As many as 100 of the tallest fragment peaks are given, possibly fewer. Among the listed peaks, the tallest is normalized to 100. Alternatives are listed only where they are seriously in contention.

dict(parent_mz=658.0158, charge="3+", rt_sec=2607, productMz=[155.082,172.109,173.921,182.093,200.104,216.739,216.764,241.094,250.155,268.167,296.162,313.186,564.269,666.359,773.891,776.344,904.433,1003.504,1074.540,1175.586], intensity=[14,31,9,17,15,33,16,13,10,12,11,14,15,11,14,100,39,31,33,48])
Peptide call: QAILGNSITAVKPDNESSK
Estimated confidence: confident, 99%
Modifications: none
Theoretical neutral mass: 1971.0273 Da
From protein: TcaA 4th domain-containing protein (SMU_502, Q8DVI6)
Residues: 58-76
Stretches of unproven order: Q1-A2, G5-I8, P13-D14, N15-K19
Peak identities:
| m/z | ion |
|---|---|
| 564.27 | y5 |
| 776.34 | y7 |
| 904.43 | y8 |
| 1003.50 | y9 |
| 1074.54 | y10 |
| 1175.59 | y11 |
| 773.89 | y15(2+) |
| 200.10 | b2 |
| 313.19 | b3 |
| 182.09 | b2-18 |
| 296.16 | b3-17 |
| 666.36 | b7-18 |
| 172.11 | a2 |

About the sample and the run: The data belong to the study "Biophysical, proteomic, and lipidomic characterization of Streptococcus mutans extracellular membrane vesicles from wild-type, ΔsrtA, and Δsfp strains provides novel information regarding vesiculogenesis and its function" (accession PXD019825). The sample is from Streptococcus mutans serotype C. Recorded for this sample: material: cytoplasmic membrane; medium: Terleckyj defined medium; genotype: srtA deletion. Peptides were generated by digestion with trypsin. The spectra were recorded on Q Exactive HF.